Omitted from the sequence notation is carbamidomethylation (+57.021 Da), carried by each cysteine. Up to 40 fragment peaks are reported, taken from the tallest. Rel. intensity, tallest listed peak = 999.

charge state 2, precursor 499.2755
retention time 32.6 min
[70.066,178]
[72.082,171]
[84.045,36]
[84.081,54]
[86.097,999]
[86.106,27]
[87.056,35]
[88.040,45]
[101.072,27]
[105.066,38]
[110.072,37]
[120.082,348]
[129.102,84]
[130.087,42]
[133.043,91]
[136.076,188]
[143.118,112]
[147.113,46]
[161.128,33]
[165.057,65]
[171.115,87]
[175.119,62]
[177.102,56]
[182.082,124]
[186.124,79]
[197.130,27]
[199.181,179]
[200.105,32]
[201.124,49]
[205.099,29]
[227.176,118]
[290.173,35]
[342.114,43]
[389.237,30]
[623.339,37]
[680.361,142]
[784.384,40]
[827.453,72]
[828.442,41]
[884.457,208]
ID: IGFGSFVE(me)K
Posterior probability: 0.85
Not ruled out: none close
Mods: methylation on E8
Matched intensity: 60%
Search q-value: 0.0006
Observed mass: 996.536 Da
Order taken from the database: S5-F6
Assignments:
[70.066,178] [?]
[72.082,171] [immonium V]
[84.045,36] [?]
[84.081,54] [immonium K-NH3]
[86.097,999] [immonium L/I]
[86.106,27] [?]
[87.056,35] [?]
[88.040,45] [?]
[101.072,27] [?]
[105.066,38] [?]
[110.072,37] [?]
[120.082,348] [immonium F]
[129.102,84] [y1-H2O]
[130.087,42] [y1-NH3]
[133.043,91] [?]
[136.076,188] [?]
[143.118,112] [a2]
[147.113,46] [y1]
[161.128,33] [?]
[165.057,65] [?]
[171.115,87] [b2]
[175.119,62] [?]
[177.102,56] [internal-GF-CO]
[182.082,124] [?]
[186.124,79] [?]
[197.130,27] [?]
[199.181,179] [?]
[200.105,32] [?]
[201.124,49] [?]
[205.099,29] [internal-GF]
[227.176,118] [?]
[290.173,35] [y2]
[342.114,43] [?]
[389.237,30] [y3]
[623.339,37] [y5]
[680.361,142] [y6]
[784.384,40] [?]
[827.453,72] [?]
[828.442,41] [?]
[884.457,208] [y8]

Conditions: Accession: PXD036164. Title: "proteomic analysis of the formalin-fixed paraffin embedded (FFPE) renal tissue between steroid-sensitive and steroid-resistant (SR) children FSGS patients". Material from Homo sapiens was analysed. The enzyme used for digestion was trypsin. Instrument and fragmentation method: Q Exactive HF, HCD.